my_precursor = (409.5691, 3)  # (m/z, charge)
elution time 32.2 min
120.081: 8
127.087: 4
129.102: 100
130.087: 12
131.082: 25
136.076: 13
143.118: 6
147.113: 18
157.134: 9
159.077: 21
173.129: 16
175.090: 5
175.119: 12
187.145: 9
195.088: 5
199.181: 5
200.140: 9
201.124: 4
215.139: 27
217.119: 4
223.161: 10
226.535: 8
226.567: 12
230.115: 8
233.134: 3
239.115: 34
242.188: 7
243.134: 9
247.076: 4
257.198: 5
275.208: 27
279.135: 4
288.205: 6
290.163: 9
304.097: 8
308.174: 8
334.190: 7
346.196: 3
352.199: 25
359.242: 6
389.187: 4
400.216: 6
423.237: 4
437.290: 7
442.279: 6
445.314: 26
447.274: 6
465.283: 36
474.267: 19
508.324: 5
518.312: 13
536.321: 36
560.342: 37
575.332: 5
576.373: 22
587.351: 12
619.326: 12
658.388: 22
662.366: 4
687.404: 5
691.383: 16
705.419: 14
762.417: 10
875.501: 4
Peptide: HTLLAMDGIKK (very high, 99%)
Elemental formula: C54H95N15O15S
Theoretical neutral mass: 1225.6853 Da
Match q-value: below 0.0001
From protein: Cobalamin binding protein (Ferpe_1994, H9UEU9)
Protein's organism: Fervidobacterium pennivorans
Observed mass: 1225.685 Da
Residues whose order the peaks leave open: H1-T2, G8-I9
Ion assignments: 147.113 = y1, 275.208 = y2, 445.314 = y4, 223.161 = y4++, 560.342 = y5, 691.383 = y6, 346.196 = y6++, 762.417 = y7, 875.501 = y8, 239.115 = b2, 352.199 = b3, 465.283 = b4, 536.321 = b5, 129.102 = y1-H2O, 130.087 = y1-NH3, 257.198 = y2-H2O, 447.274 = b4-H2O, 518.312 = b5-H2O, 437.290 = a4, 508.324 = a5, 304.097 = int. MDG
Probably co-isolated: SAAIDLAR (2+, m/z 408.73): 159.077 = b2, 175.119 = y1, 230.115 = b3, 359.242 = y3, 474.267 = y4, 587.351 = y5, 658.388 = y6

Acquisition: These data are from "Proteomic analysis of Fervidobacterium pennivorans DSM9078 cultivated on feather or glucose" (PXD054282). Biological source: Fervidobacterium pennivorans DSM 9078. The digestion used trypsin. Mass spectrometer: Orbitrap Exploris 480.